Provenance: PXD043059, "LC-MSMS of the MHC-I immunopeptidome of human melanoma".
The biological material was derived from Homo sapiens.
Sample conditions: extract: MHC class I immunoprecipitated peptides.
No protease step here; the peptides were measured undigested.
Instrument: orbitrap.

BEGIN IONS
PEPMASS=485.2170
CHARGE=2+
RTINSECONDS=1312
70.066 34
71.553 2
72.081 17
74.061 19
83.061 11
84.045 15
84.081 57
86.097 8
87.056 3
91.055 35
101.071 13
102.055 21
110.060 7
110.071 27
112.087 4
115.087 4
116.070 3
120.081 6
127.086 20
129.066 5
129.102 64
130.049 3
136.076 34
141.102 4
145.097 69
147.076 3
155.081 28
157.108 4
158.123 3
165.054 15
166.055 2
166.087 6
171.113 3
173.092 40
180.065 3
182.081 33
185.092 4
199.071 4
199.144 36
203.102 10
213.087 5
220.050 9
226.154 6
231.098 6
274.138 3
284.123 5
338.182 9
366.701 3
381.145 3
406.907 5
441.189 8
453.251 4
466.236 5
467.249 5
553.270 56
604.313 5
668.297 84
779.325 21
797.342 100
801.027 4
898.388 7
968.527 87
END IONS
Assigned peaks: 182.081 (y1 +Y), 338.182 (y2 +R), 466.236 (y3 +Q), 553.270 (y4 +S), 668.297 (y5 +D), 797.342 (y6 +E), 898.388 (y7 +T), 173.092 (b2 +AT), 779.325 (y6-H2O), 441.189 (y7-NH3++), 155.081 (b2-H2O), 284.123 (b3-H2O), 145.097 (a2), 274.138 (a3), 203.102 (int(TE-CO)), 213.087 (int(TE-H2O)), 231.098 (int(TE)), 74.061 (immonium T), 84.045 (immonium E-H2O), 101.071 (immonium Q), 102.055 (immonium E), 112.087 (immonium R-NH3), 136.076 (immonium Y)
First choice: ATEDSQRY
Probability: 99%
PTMs: none
Elemental formula: C39H60N12O17
Theoretical neutral mass: 968.4199 Da
Matched intensity: 53%
Cleavages seen: 7 of 7
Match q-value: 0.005
Source protein: Protein yippee-like 5 (YPEL5, P62699)
Position in protein: 87-94
Protein's organism: Homo sapiens
Measured neutral mass: 968.419 Da
Order taken from the database: none